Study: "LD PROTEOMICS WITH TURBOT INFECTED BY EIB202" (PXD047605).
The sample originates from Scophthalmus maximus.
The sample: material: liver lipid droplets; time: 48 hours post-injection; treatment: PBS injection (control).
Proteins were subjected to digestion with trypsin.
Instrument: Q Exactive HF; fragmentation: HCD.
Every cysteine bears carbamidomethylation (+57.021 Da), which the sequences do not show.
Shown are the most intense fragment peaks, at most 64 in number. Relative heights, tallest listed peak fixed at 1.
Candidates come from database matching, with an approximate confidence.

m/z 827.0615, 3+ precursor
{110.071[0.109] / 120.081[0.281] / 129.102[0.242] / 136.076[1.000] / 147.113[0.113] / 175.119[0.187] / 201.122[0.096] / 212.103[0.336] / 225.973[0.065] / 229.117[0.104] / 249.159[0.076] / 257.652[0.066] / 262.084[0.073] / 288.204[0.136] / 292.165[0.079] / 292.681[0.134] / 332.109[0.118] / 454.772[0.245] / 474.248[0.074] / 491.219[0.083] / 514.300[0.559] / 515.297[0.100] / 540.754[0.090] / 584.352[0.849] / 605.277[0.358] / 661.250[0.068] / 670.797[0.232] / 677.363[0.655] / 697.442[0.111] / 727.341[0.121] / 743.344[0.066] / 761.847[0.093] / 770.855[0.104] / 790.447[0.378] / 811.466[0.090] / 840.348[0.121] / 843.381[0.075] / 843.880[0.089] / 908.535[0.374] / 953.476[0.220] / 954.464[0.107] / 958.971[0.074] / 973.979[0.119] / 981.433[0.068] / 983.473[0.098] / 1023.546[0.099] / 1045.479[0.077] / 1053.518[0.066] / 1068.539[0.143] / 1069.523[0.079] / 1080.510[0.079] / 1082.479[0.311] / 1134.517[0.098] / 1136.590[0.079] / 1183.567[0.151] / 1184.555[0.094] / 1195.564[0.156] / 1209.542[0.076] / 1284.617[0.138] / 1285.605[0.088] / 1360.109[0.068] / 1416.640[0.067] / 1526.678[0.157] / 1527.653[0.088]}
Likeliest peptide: KFGYDDNLELTDDYLYPELR - 0.99
Mods: none; Molecular formula: C113H163N25O38; Mass error: +1.4 ppm; Explained intensity: 42%; Bond coverage: 11 of 19; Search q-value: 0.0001; Neutral mass: 2478.163 Da; Residues the ladder does not order: K1-N7, L8-E9, P17-E18
Fragment ions: 120.081 is Imm-F, 136.076 is Imm-Y, 175.119 is y1, 257.652 is y4++, 288.204 is y2, 332.109 is int. TDD, 514.300 is y4, 677.363 is y5, 790.447 is y6, 840.348 is b7, 1068.539 is y8, 1082.479 is b9, 1183.567 is y9, 1195.564 is b10, 1284.617 is y10, 1526.678 is b13
Probably mixed in: KQHNTEDQVEMISYSANLGFSHSNIYLDPNLPNVVR [z=5] - 584.352 is y5, 697.442 is y6, 908.535 is y8, 1080.510 is b9